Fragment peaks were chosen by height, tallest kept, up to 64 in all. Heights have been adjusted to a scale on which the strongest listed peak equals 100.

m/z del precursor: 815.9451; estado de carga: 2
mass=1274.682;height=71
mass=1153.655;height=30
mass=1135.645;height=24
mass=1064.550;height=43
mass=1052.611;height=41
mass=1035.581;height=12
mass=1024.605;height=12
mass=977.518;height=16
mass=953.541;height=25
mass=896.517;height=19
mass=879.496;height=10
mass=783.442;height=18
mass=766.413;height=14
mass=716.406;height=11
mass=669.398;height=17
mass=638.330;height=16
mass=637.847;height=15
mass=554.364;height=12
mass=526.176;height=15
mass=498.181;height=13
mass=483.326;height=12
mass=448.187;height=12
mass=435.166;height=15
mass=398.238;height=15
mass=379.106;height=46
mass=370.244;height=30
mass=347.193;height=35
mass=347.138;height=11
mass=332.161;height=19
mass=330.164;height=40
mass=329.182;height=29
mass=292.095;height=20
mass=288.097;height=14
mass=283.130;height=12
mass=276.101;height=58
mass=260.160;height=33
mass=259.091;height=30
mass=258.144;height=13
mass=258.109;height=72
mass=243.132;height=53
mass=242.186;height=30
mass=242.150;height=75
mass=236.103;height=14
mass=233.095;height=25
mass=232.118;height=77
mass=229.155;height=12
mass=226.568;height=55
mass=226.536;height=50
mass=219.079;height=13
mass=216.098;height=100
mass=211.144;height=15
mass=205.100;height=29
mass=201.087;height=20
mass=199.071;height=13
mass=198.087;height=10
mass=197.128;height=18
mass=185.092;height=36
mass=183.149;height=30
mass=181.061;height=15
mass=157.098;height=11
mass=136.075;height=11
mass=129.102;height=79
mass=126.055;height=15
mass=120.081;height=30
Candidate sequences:
  LKQIADNLGVTMSQL [very high, 99%]
Mods: none | Molecular formula: C70H123N19O23S | Calculated mass: 1629.8760 Da | Precursor mass error: -0.2 ppm | Bond coverage: 12 of 14 | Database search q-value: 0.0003 | Termini: one end was not made by the enzyme | Order not fixed by the main ion series: L1-K2, Q14-L15
Peak annotations: 242.150 = y2-18, 242.186 = b2, 243.132 = y2-17, 258.144 = internal GVT, 260.160 = y2, 329.182 = y3-18, 330.164 = y3-17, 332.161 = internal VTM, 347.138 = internal MSQ, 347.193 = y3, 370.244 = b3, 448.187 = internal TMSQ, 483.326 = b4, 554.364 = b5, 669.398 = b6, 766.413 = b7-17, 783.442 = b7, 879.496 = b8-17, 896.517 = b8, 953.541 = b9, 1035.581 = b10-17, 1052.611 = b10, 1135.645 = b11-18, 1153.655 = b11

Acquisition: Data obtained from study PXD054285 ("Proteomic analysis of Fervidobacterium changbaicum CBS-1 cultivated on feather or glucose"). Sample species: Fervidobacterium changbaicum. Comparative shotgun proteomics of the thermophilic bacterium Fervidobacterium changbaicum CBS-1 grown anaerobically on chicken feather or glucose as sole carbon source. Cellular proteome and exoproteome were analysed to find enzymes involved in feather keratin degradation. Recorded for this sample: strain: CBS-1; genome: CP026721. The peptides come from proteins digested with trypsin. For these measurements the instrument was Orbitrap Exploris 480.